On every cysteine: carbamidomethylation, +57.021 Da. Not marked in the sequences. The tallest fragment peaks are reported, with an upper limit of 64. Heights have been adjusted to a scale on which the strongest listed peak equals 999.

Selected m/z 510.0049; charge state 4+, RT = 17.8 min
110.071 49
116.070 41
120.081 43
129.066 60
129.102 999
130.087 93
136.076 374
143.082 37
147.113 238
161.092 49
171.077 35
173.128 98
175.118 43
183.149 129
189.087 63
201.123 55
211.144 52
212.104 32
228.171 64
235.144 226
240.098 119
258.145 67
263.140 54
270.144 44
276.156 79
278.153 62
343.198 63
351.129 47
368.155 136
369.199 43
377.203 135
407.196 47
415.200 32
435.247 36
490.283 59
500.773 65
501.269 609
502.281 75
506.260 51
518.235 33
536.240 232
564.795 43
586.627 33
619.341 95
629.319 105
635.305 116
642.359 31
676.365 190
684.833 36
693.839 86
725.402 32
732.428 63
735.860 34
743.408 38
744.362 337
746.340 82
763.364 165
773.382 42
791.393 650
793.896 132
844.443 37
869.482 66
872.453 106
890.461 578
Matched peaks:
110.071  immonium H
136.076  immonium Y
175.118  y1+
235.144  a2+
263.140  b2+
369.199  y3+
435.247  y7++
506.260  y4+
564.795  y9++
619.341  y5+
629.319  y10++
684.833  y11-H2O++
693.839  y11++
732.428  y6+
744.362  y12++
793.896  y13++
869.482  y7+
What it could be: {"VYSTVTEECVHILHGHR": "99%"}
Modified residues: only the fixed ones | Precursor mass error: +0.3 ppm | Explained intensity: 23% | Bonds covered: 12 of 16 | Taxon: Homo sapiens

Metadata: The sample under study is from Homo sapiens. Experimental condition: material: cell lysate affinity pull-down. Protease: trypsin. Instrument and fragmentation method: Q Exactive Plus, HCD.